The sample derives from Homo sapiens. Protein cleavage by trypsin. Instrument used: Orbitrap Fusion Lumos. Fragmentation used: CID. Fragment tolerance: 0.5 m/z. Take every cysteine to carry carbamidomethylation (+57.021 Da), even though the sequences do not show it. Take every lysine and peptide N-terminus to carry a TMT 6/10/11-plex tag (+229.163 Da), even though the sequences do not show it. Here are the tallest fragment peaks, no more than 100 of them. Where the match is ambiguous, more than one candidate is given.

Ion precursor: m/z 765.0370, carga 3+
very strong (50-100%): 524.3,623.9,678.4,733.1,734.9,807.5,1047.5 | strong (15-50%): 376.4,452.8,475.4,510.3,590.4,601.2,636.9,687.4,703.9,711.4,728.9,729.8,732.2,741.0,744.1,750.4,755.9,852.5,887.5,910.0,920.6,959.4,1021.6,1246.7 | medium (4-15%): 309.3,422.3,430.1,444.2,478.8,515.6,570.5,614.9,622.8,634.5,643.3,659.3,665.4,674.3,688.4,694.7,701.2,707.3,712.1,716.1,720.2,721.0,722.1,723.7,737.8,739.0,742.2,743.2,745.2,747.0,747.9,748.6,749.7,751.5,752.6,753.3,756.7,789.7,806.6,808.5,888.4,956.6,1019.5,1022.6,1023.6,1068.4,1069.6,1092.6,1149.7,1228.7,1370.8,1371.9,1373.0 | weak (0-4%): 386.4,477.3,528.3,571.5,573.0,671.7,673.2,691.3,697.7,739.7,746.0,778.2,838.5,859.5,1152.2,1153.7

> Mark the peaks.
376.4 → y1
475.4 → y2
807.5 → y5
920.6 → y6
1021.6 → y7
1092.6 → y8
1149.7 → y9
1246.7 → y10
623.9 → y10^2
703.9 → y11^2
477.3 → b2
887.5 → b5
444.2 → b5^2
1047.5 → b6
524.3 → b6^2
601.2 → b8^2
636.9 → b9^2
687.4 → b10^2
744.1 → b11^2
910.0 → b14^2
959.4 → b15^2
1228.7 → y10-H2O
614.9 → y10-H2O^2
678.4 → b10-H2O^2
734.9 → b11-H2O^2
590.4 → y3 or b3
750.4 → b4 or y4
852.5 → y13^2 or b13^2
808.5 → y5 M+1
888.4 → b5 M+1
1022.6 → y7 M+1

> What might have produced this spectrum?
1) CSLCHCPGATIGCDVK: 0.99

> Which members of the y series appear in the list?
y1, y2, y5, y6, y7, y8, y9, y10 and y11.